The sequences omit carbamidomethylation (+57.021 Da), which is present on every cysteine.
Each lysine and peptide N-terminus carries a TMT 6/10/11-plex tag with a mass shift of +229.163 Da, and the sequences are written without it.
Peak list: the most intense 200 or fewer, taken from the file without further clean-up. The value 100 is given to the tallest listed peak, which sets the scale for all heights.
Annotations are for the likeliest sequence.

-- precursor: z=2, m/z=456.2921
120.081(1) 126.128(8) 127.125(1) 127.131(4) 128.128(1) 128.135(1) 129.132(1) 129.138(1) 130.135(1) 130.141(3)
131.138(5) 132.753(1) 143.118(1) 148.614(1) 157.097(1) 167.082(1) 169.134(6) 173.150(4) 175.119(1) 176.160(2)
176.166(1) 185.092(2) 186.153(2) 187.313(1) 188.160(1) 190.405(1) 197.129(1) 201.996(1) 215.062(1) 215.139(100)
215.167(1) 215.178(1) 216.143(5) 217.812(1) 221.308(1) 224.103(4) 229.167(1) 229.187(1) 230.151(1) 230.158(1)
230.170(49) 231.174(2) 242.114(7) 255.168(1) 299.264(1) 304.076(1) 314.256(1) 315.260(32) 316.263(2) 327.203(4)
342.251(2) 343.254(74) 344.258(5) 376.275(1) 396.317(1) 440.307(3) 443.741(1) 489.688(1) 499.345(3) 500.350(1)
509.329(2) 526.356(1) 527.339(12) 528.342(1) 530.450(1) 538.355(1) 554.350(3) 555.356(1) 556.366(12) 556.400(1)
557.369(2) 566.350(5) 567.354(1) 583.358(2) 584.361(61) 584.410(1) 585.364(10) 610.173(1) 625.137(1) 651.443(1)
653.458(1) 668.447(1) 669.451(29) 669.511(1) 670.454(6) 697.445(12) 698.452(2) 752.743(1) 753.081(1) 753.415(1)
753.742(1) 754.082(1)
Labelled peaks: 215.14 (y2), 343.25 (b1), 584.36 (b4), 230.17 (tag ion), 315.26 (a1), 669.45 (a5), 697.45 (b5), 556.37 (a4), 527.34 (b3), 585.36 (b4+i), 126.13 (reporter), 242.11 (internal PSG), 670.45 (a5+i), 566.35 (b4-H2O), 216.14 (y2+i), 131.14 (reporter), 344.26 (b1+i), 224.10 (internal PSG-H2O), 127.13 (reporter), 130.14 (reporter), 440.31 (b2), 499.35 (a3), 316.26 (a1+i), 557.37 (a4+i), 698.45 (b5+i), 231.17 (tag ion+i), 509.33 (b3-H2O), 185.09 (internal PS), 129.13 (reporter), 528.34 (b3+i), 127.13 (reporter), 567.35 (b4-H2O+i), 157.10 (internal PS-CO), 167.08 (internal PS-H2O), 128.14 (reporter), 129.14 (reporter), 500.35 (a3+i), 130.14 (reporter), 128.13 (reporter), 197.13 (y2-H2O)
Sequence: LPSGLPV (95%)
Mods: only the fixed ones | Molecular formula: C40[13C]4H75N8[15N]O11 | Calculated mass: 910.5691 Da | Explained intensity: 92% | Cleavages seen: 5 of 6

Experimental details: The sample was taken from Homo sapiens. Sample details: material: lung tissue; clinical group: never-smoker lung adenocarcinoma without EGFR or ALK alteration; extract: tryptic peptides, high-pH reversed-phase fraction, global proteome; fraction: 12. For digestion, trypsin was used. Recorded with HCD fragmentation (instrument: Q Exactive).